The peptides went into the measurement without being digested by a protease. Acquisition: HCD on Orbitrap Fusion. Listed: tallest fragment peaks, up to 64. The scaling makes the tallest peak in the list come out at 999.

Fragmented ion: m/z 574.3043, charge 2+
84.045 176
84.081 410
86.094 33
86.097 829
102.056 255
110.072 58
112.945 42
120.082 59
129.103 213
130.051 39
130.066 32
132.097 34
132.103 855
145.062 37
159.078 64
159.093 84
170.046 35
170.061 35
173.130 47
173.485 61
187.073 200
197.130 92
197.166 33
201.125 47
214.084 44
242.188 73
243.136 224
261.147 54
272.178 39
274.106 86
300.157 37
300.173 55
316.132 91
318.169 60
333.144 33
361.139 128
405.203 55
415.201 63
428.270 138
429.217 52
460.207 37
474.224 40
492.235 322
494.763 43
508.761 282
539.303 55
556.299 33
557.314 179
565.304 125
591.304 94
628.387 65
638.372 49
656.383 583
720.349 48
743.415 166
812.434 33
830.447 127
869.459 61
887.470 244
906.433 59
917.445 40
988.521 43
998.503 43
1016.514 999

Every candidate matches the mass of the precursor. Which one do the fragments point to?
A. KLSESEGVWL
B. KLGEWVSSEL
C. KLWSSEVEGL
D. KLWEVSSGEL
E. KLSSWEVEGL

Option D, KLWEVSSGEL. b and y ions that find a matching peak: 5 for A, 8 for B, 9 for C, 17 for D and 7 for E.

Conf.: 99%
Ions assigned: immonium E-H2O at 84.05 | immonium K-NH3 at 84.08 | immonium L/I at 86.10 | immonium E at 102.06 | y1+ at 132.10 | int. SG at 145.06 | int. GE-CO at 159.08 | immonium W at 159.09 | int. GE at 187.07 | b2+ at 242.19 | y2-H2O+ at 243.14 | y2+ at 261.15 | int. LW-CO at 272.18 | int. SGE at 274.11 | y3-H2O+ at 300.16 | int. LW at 300.17 | int. WE at 316.13 | y3+ at 318.17 | int. SSGE at 361.14 | y4+ at 405.20 | int. WEV at 415.20 | b3+ at 428.27 | int. LWE at 429.22 | y5-H2O+ at 474.22 | y5+ at 492.24 | b9++ at 508.76 | b4-H2O+ at 539.30 | b4+ at 557.31 | p-H2O++ at 565.30 | y6+ at 591.30 | a5+ at 628.39 | b5-H2O+ at 638.37 | b5+ at 656.38 | y7+ at 720.35 | b6+ at 743.42 | b7-H2O+ at 812.43 | b7+ at 830.45 | b8-H2O+ at 869.46 | b8+ at 887.47 | y8+ at 906.43 | a9+ at 988.52 | b9-H2O+ at 998.50 | b9+ at 1016.51